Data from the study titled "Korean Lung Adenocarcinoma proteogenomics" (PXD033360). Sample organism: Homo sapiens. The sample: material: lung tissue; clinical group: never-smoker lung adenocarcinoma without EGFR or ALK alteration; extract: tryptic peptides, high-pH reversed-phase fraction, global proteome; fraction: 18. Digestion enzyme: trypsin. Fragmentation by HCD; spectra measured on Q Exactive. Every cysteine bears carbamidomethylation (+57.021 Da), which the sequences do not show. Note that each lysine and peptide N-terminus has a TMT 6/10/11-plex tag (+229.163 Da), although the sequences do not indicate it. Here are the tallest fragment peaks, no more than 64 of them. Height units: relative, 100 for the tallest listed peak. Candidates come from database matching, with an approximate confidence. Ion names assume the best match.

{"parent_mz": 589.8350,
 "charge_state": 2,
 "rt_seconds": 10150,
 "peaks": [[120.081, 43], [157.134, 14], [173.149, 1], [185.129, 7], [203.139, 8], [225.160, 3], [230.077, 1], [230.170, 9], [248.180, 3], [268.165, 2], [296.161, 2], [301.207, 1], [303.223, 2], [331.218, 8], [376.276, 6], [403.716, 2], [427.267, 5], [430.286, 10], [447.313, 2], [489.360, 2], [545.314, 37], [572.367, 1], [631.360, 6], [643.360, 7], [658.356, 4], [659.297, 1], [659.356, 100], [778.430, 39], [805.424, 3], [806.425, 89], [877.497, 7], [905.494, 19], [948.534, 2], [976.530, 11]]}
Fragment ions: y(2) at 203.139, b(1) at 331.218, b(2) at 430.286, b(3) at 545.314, b(4) at 659.356, b(5) at 806.425, b(6) at 905.494, b(7) at 976.530, y(2)-H2O at 185.129, a(1) at 303.223, a(4) at 631.360, a(5) at 778.430, a(6) at 877.497, a(7) at 948.534, internal DN at 230.077, imm F at 120.081, whole tag at 230.170
Candidate: TVDNFVALA (99%)
Formula: C51[13C]4H88N11[15N]O16
Calculated mass: 1177.6546 Da
Mass error: +0.7 ppm
Intensity explained: 88%
Backbone bonds with an ion: 7 of 8
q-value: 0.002
From protein: Peptidyl-prolyl cis-trans isomerase B (PPIB, P23284)
Protein's organism: Homo sapiens
Precursor neutral mass: 1177.655 Da
Cleavage: one end was not made by the enzyme
Residues whose order the peaks leave open: L8-A9